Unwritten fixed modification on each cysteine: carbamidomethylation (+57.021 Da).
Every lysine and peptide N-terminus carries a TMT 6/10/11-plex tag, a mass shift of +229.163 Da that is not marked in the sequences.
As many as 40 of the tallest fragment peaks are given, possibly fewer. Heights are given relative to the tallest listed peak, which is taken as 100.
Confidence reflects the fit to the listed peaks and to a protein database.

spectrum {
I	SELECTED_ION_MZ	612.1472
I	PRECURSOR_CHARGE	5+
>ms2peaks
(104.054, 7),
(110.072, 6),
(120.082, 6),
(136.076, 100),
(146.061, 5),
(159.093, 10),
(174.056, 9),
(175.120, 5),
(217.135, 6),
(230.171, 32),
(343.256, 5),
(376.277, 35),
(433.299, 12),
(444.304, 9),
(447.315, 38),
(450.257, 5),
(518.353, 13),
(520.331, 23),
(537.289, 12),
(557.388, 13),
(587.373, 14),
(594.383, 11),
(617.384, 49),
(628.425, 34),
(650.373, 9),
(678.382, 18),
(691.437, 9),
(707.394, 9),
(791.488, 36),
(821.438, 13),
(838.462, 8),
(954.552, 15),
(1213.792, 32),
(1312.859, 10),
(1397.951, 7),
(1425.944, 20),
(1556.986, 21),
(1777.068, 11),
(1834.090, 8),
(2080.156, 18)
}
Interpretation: GKKPDVIMYGGMDATGGPFAK - 99%
Mods: only the fixed ones; Chemical formula: C127[13C]16H230N28[15N]4O36S2; Theoretical neutral mass: 3055.7010 Da; Error: -0.5 ppm; Share of listed intensity explained: 52%; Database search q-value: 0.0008; From protein: ABC-type transporter, periplasmic component: HAAT family (livK2, Q0K7B6); Organism: Cupriavidus necator; Observed mass: 3055.700 Da; Order not shown by the fragments: G1-D5, Y9-G10, M12-D13, A14-G17
Ion assignments: y1 (376.277); y2 (447.315); y3 (594.383); y4 (691.437); b5 (1213.792); b6 (1312.859); b7 (1425.944); b8 (1556.986); b10 (1777.068); b11 (1834.090); b13 (2080.156); a7 (1397.951); imm. M (104.054); imm. F (120.082); imm. Y (136.076); tag ion (230.171)

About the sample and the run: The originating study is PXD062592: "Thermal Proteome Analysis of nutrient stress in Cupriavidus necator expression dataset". Origin (species): Cupriavidus necator H16. Conditions of this sample: strain: H16; material: cells. Proteins were digested with trypsin. The peptides were measured on Q Exactive. The software merged each recognised isotope cluster into one peak at charge 1.